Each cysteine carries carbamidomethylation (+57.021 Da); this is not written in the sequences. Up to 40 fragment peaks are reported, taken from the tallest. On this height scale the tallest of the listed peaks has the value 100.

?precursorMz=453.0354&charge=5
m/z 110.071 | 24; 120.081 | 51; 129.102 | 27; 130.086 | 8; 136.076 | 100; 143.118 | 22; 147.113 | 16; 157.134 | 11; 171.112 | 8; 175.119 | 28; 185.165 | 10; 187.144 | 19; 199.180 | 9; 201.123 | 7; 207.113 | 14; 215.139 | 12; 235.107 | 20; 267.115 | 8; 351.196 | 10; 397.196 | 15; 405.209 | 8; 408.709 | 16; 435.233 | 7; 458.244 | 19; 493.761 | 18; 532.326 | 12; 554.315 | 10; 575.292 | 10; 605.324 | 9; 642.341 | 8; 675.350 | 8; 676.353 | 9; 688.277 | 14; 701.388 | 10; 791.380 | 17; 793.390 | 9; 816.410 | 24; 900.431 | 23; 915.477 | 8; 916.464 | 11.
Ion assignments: H immonium = 110.071, F immonium = 120.081, Y immonium = 136.076, int AV-CO = 143.118, int AV = 171.112, y1 = 175.119, a2 = 185.165, int YA-CO = 207.113, int YA = 235.107, y5(2+) = 351.196, y6(2+) = 408.709, y7(2+) = 458.244, y8(2+) = 493.761, y4 = 554.315, y9(2+) = 575.292, b6 = 642.341, y5 = 701.388, y6 = 816.410, b8 = 900.431, y7 = 915.477
Best match: IVKDGEEEIVYAVDFNHKR
Confidence in the match: 0.99
Next best: n/a
Mods: none | Elemental formula: C101H157N27O32 | Backbone bonds with an ion: 9 of 18 | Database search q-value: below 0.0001 | Protein match: Cleavage and polyadenylation specificity factor subunit 2 (Cpsf2, O35218) | Location: 162-180 | Order not shown by the fragments: I1-E6, I9-V10, N16-K18

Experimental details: The sample originates from Mus musculus. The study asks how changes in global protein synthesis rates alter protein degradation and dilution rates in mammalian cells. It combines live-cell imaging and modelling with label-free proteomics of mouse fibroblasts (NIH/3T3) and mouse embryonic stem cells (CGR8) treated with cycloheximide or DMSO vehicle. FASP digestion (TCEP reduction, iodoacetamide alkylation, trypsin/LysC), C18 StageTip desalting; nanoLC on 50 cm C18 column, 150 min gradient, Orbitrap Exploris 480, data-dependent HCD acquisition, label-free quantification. Proteins were subjected to digestion with trypsin. Which instrument and fragmentation? Orbitrap Exploris 480 and HCD.